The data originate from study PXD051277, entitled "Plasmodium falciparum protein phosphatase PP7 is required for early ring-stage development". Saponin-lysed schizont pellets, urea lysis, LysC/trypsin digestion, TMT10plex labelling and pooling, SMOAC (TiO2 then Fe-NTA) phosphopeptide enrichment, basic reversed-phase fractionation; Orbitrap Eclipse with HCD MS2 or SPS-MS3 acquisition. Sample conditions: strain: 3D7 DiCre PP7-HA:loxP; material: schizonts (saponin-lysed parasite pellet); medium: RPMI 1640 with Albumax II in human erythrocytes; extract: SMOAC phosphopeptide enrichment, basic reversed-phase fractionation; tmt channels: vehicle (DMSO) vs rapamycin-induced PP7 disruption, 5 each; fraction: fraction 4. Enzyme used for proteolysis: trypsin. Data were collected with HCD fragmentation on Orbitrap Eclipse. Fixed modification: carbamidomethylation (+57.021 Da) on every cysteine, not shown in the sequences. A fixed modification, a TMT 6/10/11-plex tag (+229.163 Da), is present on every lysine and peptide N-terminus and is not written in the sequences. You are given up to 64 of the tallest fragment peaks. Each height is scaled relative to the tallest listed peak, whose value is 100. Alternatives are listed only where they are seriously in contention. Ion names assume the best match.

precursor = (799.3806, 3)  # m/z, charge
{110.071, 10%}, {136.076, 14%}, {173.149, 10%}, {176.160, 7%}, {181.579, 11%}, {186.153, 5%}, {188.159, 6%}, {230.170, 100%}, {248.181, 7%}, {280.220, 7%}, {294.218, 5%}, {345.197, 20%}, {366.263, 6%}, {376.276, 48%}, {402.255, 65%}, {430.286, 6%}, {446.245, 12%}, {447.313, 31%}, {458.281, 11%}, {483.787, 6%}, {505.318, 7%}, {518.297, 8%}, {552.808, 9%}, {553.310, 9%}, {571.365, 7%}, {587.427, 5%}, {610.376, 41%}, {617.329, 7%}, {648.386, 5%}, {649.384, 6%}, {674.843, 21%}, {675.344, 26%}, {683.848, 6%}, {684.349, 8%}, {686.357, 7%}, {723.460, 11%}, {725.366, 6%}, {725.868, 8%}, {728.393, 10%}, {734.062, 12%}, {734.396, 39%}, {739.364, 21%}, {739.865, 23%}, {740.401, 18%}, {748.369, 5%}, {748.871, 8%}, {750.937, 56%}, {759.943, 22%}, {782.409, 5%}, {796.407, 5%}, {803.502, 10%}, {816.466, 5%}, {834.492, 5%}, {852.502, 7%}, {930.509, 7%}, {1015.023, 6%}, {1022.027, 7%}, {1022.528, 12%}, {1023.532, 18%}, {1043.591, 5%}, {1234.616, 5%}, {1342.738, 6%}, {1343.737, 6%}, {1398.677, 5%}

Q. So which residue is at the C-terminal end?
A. Lysine, written K.

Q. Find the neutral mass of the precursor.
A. Multiplying (m/z − 1.00728) by 3 gives a neutral mass of 2395.120 Da.

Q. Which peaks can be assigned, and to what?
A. {"y1": 376.276, "y2": 447.313, "y3": 610.376, "y4": 723.460, "y5": 852.502, "b1": 587.427, "b1++": 294.218, "b3": 803.502, "b3++": 402.255, "b4++": 483.787, "y2-NH3": 430.286, "y5-H2O": 834.492, "b5-H3PO4++": 518.297, "Y immonium": 136.076, "cleaved tag": 230.170}

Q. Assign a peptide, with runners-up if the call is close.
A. KTDYS(+79.97)S(+79.97)EDEIYAK
Est. probability: 98%

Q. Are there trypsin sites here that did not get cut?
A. Cleavage was missed after K1, for a total of 1.

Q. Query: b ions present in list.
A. b1, b3 and b4.

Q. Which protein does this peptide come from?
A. Uncharacterized protein (PF3D7_0704300, A0A143ZVW7), residues 208 to 220.

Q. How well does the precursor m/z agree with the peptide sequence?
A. Calculation gives m/z 799.3808, hence an error of -0.3 ppm.